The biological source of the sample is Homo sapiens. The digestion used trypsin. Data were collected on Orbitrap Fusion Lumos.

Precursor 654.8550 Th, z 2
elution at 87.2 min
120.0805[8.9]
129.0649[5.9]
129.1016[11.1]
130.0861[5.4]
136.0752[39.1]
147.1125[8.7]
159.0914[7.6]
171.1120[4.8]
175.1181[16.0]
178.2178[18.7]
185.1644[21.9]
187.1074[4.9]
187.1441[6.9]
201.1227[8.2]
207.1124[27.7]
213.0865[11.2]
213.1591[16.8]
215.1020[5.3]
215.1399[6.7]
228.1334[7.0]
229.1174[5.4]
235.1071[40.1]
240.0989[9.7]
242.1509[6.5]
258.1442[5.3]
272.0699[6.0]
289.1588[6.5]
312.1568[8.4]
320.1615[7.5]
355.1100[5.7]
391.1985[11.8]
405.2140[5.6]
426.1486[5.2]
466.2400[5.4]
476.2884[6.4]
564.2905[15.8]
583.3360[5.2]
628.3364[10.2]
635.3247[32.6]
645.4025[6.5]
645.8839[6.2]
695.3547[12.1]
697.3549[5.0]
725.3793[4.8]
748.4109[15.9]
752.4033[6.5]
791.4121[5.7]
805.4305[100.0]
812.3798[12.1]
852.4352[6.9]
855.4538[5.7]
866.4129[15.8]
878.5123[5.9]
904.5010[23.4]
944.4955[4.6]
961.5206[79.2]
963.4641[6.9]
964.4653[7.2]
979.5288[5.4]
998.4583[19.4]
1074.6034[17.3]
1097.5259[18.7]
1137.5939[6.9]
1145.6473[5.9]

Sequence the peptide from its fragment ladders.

The precursor sits at m/z 654.8550 with charge 2+, so the neutral mass is 1307.695 Da.

For the y series, read from the C-terminus and start from water plus a proton (19.018):
y1 175.1181: +156.1003 = R
y2 289.1588: +114.0407 = N
y4 564.2905: +275.1317 = tentatively F + Q, or K + M(+15.99), order unknown
y5 635.3247: +71.0342 = A
y6 748.4109: +113.0862 = L/I
y7 805.4305: +57.0196 = G
y8 904.5010: +99.0705 = V
y9 961.5206: +57.0196 = G
y10 1074.6034: +113.0828 = L/I
y11 1145.6473: +71.0439 = A
Subtract the last y ion from the whole peptide (MH+): 163.06 = Y

b-ion series, N-terminus onward, starting at 1.007 (a proton):
b2 235.1071: +234.0998 = tentatively A + Y, or F + S, or H + P, order unknown
b4 405.2140: +170.1069 = tentatively A + V, or G + L/I, order unknown

That gives YALGVGLA{275.1317}NR; these steps do not settle the rest. I and L are not distinguished.

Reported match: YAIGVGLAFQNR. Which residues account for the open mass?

275.1317: FQ, 275.127 by calculation
Calculated mass 1307.699 Da; observed 1307.695 Da.

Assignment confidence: 99%
Interpreted peaks: 120.0805 = F immonium, 136.0752 = Y immonium, 171.1120 = int. IG, 175.1181 = y1, 207.1124 = a2, 235.1071 = b2, 242.1509 = int. AIG, 289.1588 = y2, 405.2140 = b4, 564.2905 = y4, 635.3247 = y5, 748.4109 = y6, 805.4305 = y7, 904.5010 = y8, 944.4955 = y9-NH3, 961.5206 = y9, 1074.6034 = y10, 1145.6473 = y11